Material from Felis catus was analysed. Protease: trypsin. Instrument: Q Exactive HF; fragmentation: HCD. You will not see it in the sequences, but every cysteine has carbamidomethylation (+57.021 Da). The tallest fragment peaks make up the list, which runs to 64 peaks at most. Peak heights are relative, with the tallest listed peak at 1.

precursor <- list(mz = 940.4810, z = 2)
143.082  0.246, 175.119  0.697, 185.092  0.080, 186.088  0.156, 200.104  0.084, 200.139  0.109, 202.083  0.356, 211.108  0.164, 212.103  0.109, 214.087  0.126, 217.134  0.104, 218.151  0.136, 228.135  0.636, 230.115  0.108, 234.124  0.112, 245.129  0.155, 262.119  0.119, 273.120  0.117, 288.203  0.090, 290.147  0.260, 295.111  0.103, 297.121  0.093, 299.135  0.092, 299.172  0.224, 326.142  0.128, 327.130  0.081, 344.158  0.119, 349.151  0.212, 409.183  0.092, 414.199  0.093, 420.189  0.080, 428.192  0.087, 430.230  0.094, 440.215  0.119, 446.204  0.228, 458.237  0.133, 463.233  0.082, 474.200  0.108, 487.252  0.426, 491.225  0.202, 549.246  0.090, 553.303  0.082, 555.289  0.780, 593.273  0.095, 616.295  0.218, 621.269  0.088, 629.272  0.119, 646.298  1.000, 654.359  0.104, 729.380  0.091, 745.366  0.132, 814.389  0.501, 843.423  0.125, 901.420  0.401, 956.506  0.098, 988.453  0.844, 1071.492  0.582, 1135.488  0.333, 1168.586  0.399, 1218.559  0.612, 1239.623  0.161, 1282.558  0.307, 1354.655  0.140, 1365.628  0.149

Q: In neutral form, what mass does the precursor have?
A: M = (m/z − 1.00728) × 2 = 1878.947 Da.

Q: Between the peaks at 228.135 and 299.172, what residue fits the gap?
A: Between the peaks lies a gap of 71.037, matching alanine (A), for which the residue mass is 71.037.

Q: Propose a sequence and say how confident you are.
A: VQANLDAPDINIEGPDAK
Estimated confidence: very strong

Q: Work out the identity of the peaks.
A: a2 (200.139), b2-17 (211.108), y2 (218.151), b2 (228.135), b3 (299.172), int ANLD (414.199), y4 (430.230), int PDIN (440.215), y5 (487.252), int PDINI (553.303), y6 (616.295), y7 (729.380), y8 (843.423), y9 (956.506), y11 (1168.586), y12 (1239.623), y13 (1354.655)

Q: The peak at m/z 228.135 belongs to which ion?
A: The ion at m/z 228.135 is b2, corresponding to the first 2 residues (VQ), charge 1+.

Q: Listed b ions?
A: b2 and b3.

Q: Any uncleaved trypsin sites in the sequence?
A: It has none.